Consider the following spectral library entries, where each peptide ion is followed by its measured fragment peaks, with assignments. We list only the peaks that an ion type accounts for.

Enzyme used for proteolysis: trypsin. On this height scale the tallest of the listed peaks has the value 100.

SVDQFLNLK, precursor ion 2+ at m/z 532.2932
120.080 12 Imm-F
129.100 20 y1-H2O
147.110 10 y1
159.113 100 a2
187.109 22 b2
260.195 7 y2
302.133 3 b3
357.214 5 y3-NH3
487.323 12 y4
634.394 17 y5
745.429 8 y6-NH3
762.450 8 y6
860.456 6 y7-NH3
877.479 45 y7
Assignment confidence: almost certain, 99%

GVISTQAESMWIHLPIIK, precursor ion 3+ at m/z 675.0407
101.070 17 Imm-Q
110.071 19 Imm-H
129.100 100 a2
147.113 28 y1
260.196 20 y2
388.184 12 internal STQA
470.334 72 y4
720.485 38 y6
768.392 15 b8-H2O
833.565 25 y7
1019.642 30 y8
1150.673 19 y9
1237.716 32 y10
1366.750 30 y11
1437.800 53 y12
1548.836 26 y13-NH3
1565.835 14 y13
1753.926 30 y15
Assignment confidence: almost certain, 99%

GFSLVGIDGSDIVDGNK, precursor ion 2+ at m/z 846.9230
120.080 26 Imm-F
177.102 12 a2
205.097 15 b2
229.117 5 internal ID
274.120 36 b3-H2O
292.130 35 b3
318.178 14 y3
357.213 5 internal SLVG
377.219 7 a4
387.199 30 b4-H2O
405.215 12 b4
433.204 24 y4
532.275 18 y5
645.363 12 y6
760.381 7 y7
828.430 8 b9-H2O
904.439 37 y9
1001.460 5 y10-H2O
1019.462 52 y10
1132.554 16 y11
1171.569 11 y12-H2O
1189.571 100 y12
1288.640 31 y13
Assignment confidence: almost certain, 99%